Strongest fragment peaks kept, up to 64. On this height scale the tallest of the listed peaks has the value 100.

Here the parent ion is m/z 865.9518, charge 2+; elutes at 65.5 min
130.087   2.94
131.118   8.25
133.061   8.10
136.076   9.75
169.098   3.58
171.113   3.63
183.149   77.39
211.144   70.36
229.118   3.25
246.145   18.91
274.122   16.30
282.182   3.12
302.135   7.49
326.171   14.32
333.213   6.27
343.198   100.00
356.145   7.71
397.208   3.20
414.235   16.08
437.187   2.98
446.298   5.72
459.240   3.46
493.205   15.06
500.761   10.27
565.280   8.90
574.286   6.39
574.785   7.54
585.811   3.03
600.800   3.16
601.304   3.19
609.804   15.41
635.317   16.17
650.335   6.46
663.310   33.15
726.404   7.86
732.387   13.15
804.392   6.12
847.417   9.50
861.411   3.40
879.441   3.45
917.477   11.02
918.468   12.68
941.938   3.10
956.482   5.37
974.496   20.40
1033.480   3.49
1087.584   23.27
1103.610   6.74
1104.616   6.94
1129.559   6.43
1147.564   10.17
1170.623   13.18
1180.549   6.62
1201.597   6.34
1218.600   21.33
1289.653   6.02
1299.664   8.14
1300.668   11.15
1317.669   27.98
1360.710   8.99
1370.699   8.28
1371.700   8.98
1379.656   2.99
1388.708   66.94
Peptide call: VAPEEHPTLLTEAPLN
Probability correct: 0.99
Other candidates: -
Modifications: none
Monoisotopic mass: 1729.8887 Da
Precursor error: +0.2 ppm
Intensity explained: 71%
Bonds covered: 10 of 15
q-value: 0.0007
Measured neutral mass: 1729.889 Da
Peptide ends: one end was not made by the enzyme
Fragment ions:
- 343.198: y3
- 183.149: int. PL-CO
- 211.144: int. PL
- 1388.708: b13
- 663.310: b6
- 1317.669: b12
- 1087.584: b10
- 974.496: b9
- 246.145: y2
- 635.317: a6
- 414.235: y4
- 493.205: int. PEEH
- 326.171: y3-NH3
- 1170.623: b11-H2O
- 1300.668: b12-H2O M+1
- 1360.710: a13
- 1371.700: b13-H2O M+1
- 1370.699: b13-H2O
- 1299.664: b12-H2O
- 133.061: y1
- 356.145: int. PEE
- 302.135: int. TEA
- 650.335: b12-H2O 2+
- 956.482: b9-H2O
- 171.113: b2
- 169.098: int. AP
- 861.411: b8
- 229.118: y2-NH3
- 397.208: b4
- 282.182: int. APL
- 585.811: b11-H2O 2+

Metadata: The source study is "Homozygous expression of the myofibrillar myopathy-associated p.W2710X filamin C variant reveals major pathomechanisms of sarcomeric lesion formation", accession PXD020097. The sample originates from Mus musculus. Experimental condition: material: soleus muscle fiber sarcoplasm, laser-microdissected; extract: tryptic digest. Enzymatic digestion was performed using trypsin. Mass spectrometer used: Q Exactive.